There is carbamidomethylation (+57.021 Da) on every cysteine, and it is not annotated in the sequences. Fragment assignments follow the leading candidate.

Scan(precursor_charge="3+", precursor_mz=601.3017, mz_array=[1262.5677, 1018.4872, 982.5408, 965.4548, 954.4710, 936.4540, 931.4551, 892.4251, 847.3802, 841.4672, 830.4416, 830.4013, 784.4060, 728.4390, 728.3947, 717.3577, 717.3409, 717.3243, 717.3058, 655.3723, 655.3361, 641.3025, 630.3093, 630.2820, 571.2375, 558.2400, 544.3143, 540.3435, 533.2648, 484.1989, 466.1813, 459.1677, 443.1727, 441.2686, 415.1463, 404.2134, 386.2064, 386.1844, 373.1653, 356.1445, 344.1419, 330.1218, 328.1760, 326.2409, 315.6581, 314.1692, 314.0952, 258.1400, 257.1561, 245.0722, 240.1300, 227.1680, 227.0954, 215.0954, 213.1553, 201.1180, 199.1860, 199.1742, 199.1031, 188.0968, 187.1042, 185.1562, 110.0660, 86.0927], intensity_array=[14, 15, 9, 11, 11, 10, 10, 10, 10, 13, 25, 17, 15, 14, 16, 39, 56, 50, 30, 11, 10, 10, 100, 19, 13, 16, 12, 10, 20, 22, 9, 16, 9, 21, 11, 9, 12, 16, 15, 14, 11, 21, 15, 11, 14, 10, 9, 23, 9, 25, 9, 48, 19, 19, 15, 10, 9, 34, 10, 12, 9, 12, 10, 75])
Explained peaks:
* 404.2134 = y3 +EQK
* 533.2648 = y4 +E
* 630.3093 = y5 +P
* 315.6581 = y5++
* 717.3409 = y6 +S
* 830.4416 = y7 +L
* 931.4551 = y8 +T
* 1018.4872 = y9 +S
* 1262.5677 = y11 +DE
* 326.2409 = b3 +LLV
* 441.2686 = b4 +D
* 540.3435 = b5 +V
* 655.3723 = b6 +D
* 784.4060 = b7 +E
* 258.1400 = y2-NH3
* 386.2064 = y3-H2O
* 954.4710 = b9-H2O
* 314.1692 = internal VDV
* 344.1419 = internal VDE
* 356.1445 = internal PEE
Matches:
#1 LLVDVDESTLSPEEQK, confident
Mods: none | Molecular formula: C77H128N18O31 | Calculated mass: 1800.8993 Da | Mass error: -8.9 ppm | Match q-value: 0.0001 | Protein match: Splicing factor 3B subunit 1 (SF3B1, O75533) | Location: 478-493 | Protein's organism: Homo sapiens | Order not fixed by the main ion series: L1-V3, E14-K16

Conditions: The sample was prepared from Homo sapiens. Sample details: strain: induced pluripotent stem cell line 606A1, passage 46; material: cell lysate. The digesting enzyme was trypsin. MS instrument: TripleTOF 5600.